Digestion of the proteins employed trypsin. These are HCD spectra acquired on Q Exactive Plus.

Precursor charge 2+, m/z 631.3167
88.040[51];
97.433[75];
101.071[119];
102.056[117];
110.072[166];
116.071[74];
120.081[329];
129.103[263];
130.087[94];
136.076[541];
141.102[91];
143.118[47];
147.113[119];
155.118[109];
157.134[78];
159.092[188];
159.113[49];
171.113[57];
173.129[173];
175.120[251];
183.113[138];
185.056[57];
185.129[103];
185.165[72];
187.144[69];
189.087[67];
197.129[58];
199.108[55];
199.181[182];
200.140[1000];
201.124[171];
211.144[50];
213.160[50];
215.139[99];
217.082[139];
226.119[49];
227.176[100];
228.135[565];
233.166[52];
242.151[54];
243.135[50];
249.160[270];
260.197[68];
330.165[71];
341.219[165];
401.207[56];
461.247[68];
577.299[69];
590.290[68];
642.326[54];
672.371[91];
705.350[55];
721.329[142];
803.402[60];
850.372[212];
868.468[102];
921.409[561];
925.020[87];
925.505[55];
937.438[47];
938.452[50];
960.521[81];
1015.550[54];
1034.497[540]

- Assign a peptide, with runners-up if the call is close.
  NIIAEMEQASR [0.99]

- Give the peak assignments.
  - imm(Q), 101.071
- imm(E), 102.056
- y1, 175.120
- a2, 200.140
- b2, 228.135
- b3, 341.219
- y4, 461.247
- y5, 590.290
- y6, 721.329
- y7, 850.372
- y8, 921.409
- y9, 1034.497

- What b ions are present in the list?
  b2 and b3.